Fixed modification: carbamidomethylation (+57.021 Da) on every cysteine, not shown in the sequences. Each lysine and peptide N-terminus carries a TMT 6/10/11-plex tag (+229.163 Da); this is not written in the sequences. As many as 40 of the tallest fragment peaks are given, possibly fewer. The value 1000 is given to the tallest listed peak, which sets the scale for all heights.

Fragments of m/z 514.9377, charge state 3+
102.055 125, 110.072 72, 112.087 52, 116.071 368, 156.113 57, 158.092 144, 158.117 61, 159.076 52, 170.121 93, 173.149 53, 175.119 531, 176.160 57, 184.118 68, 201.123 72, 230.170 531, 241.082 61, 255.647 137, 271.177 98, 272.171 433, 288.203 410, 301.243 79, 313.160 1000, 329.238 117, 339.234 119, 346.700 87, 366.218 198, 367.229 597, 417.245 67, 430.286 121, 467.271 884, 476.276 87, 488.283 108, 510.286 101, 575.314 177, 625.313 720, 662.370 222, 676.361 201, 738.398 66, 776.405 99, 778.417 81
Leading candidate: HE[+14.0157]DLETSAELR
Confidence in the match: 0.90
Mods: methylation on E2
Elemental formula: C62[13C]4H108N17[15N]O24
Mass error: +1.6 ppm
Intensity explained: 62%
Bond coverage: 10 of 10
Source protein: Titin (Ttn, A2ASS6)
Residues: 9706-9716
Species: Mus musculus
Marked peaks: 175.119 y1, 288.203 y2, 417.245 y3, 488.283 y4, 575.314 y5, 676.361 y6, 367.229 b1, 184.118 b1^2+, 510.286 b2, 255.647 b2^2+, 625.313 b3, 313.160 b3^2+, 738.398 b4, 158.092 y1-NH3, 271.177 y2-NH3, 339.234 a1, 159.076 internal SA, 102.055 imm E, 110.072 imm H, 112.087 imm R-NH3, 230.170 tag ion

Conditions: This one is from Mus musculus. Experimental condition: strain: C57BL/6 background; material: tibialis anterior muscle; health: mixed: healthy and Duchenne muscular dystrophy models; multiplexed genotypes: wild type, mdx, mdx52 (3 mice each); fraction: IEF fraction 57. The digestion used trypsin. Tandem mass spectra were obtained on Q Exactive by means of HCD fragmentation.